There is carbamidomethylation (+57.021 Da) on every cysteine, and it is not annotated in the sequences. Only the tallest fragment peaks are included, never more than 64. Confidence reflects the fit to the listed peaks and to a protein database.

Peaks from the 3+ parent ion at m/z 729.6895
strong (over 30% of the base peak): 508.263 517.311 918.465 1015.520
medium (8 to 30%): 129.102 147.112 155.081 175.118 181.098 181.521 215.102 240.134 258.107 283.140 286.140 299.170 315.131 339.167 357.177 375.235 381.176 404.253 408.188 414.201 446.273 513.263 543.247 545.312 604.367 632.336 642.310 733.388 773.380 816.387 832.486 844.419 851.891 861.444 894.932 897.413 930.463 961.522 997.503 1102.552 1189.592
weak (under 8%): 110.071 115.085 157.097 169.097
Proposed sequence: VDAAGVEPTASSSPGQTDAATVR, probability 99%
PTMs: none | Calculated monoisotopic mass: 2186.0451 Da | Precursor mass error: +0.7 ppm | Bonds covered: 17 of 22 | Protein: AT hook motif domain-containing protein (TGME49_278750, S8ESJ7) | Position in protein: 142-164 | Residues the ladder does not order: V1-D2, P8-S11, T21-V22
Assignments: 1015.520: y10, 508.263: y10^2+, 918.465: y9, 517.311: y5, 632.336: y6, 733.388: y7, 129.102: int. GV-CO, 286.140: b3, 642.310: b7, 215.102: b2, 283.140: int. PGQ, 1102.552: y11, 414.201: b5, 315.131: int. DAAG, 861.444: y8, 357.177: b4, 375.235: y3, 175.118: y1, 1189.592: y12, 513.263: b6, 339.167: b4-H2O, 258.107: int. DAA, 446.273: y4, 997.503: y10-H2O, 155.081: int. PG, 773.380: y16^2+, 844.419: y8-NH3, 299.170: int. AAGV, 157.097: int. GV

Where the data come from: This one is from Toxoplasma gondii ME49. Bead-bound proteins boiled in reducing buffer, partly separated on 12% Bis-Tris gel, Coomassie-stained, excised, reduced, alkylated, trypsin-digested in gel; 2 h C18 nanoLC on Orbitrap Eclipse, data-dependent HCD MS2. Conditions of this sample: strain: ME49; extract: in-gel tryptic digest. The digestion used trypsin. The instrument used was Orbitrap Eclipse.